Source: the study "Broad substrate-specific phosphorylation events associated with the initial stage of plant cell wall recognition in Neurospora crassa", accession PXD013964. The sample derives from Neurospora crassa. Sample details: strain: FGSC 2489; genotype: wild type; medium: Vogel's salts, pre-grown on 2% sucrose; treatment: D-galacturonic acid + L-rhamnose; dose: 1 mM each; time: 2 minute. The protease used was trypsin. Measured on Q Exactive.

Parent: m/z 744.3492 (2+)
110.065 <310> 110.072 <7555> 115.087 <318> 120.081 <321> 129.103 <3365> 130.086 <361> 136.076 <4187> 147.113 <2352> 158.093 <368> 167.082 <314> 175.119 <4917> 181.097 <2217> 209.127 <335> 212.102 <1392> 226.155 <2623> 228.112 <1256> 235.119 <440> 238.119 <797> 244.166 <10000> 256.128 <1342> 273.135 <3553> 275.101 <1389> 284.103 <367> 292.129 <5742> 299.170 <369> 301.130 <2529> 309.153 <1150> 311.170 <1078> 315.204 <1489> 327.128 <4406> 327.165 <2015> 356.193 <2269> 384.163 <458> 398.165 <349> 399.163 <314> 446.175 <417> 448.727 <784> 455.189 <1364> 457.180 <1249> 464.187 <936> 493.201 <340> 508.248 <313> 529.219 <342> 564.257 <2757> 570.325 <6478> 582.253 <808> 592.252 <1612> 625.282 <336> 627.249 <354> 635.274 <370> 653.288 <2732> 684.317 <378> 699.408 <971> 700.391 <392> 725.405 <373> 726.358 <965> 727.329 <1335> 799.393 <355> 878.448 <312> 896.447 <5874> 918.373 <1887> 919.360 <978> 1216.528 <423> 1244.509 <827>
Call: YQYHPGGDPSAAPK (99%)
Monoisotopic mass: 1486.6841 Da
Precursor mass error: -0.2 ppm
Explained intensity: 71%
Bond coverage: 8 of 13
From protein: Uncharacterized protein (NCU02016, Q7SFL6)
Position in protein: 83-96
Species: Neurospora crassa
Residues the ladder does not order: Y1-Q2, G6-D8, P9-A11
Peak annotations:
y1: 147.113
y2: 244.166
y3: 315.204
y6: 570.325
y9: 799.393
y10: 896.447
y10++: 448.727
b2: 292.129
b3: 455.189
b4: 592.252
b8: 918.373
y1-H2O: 129.103
y1-NH3: 130.086
y2-H2O: 226.155
y11-H2O++: 508.248
b2-NH3: 275.101
a4: 564.257
int PGG: 212.102
int HP: 235.119
int PSA-H2O: 238.119
int PSA: 256.128
int YH-CO: 273.135
int YH: 301.130
int PGGD: 327.128
int PSAA: 327.165
immonium H: 110.072
immonium Y: 136.076